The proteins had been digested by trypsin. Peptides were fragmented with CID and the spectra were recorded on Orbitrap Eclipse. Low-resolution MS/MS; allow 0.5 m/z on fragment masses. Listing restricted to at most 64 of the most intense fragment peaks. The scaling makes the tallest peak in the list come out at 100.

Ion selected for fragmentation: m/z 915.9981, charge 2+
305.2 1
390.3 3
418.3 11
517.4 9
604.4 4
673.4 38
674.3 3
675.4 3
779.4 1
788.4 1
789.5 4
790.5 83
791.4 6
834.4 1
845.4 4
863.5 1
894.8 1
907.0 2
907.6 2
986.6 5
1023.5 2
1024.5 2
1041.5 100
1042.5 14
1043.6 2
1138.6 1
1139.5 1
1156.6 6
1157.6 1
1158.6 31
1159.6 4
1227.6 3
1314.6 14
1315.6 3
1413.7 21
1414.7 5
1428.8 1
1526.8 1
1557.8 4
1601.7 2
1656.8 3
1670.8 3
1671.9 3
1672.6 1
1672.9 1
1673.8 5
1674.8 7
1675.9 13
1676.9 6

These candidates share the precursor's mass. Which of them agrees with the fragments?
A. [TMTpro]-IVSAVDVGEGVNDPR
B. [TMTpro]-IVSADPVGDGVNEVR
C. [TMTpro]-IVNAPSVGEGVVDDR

The answer is B. Ion matches (b and y): 9 for A, 19 for B and 7 for C.

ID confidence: 99%
Interpreted peaks: y6 = 673.4, y8 +GD = 845.4, y10 +PV = 1041.5, y11 +D = 1156.6, y12 +A = 1227.6, y13 +S = 1314.6, y14 +V = 1413.7, b1 +[TMTpro]-I = 418.3, b3 +VS = 604.4, b4 +A = 675.4, b5 +D = 790.5, b7 +PV = 986.6, b9 +GD = 1158.6, b12 +GVN = 1428.8, b13 +E = 1557.8, b14 +V = 1656.8, y10-H2O = 1023.5, y11-H2O = 1138.6, a1 = 390.3, b2 or y4 = 517.4, precursor-H2O(2+) = 907.0, y6 M+1 = 674.3, b5 M+1 = 791.4, y10 M+1 = 1042.5, y11 M+1 = 1157.6, b9 M+1 = 1159.6, y13 M+1 = 1315.6, y14 M+1 = 1414.7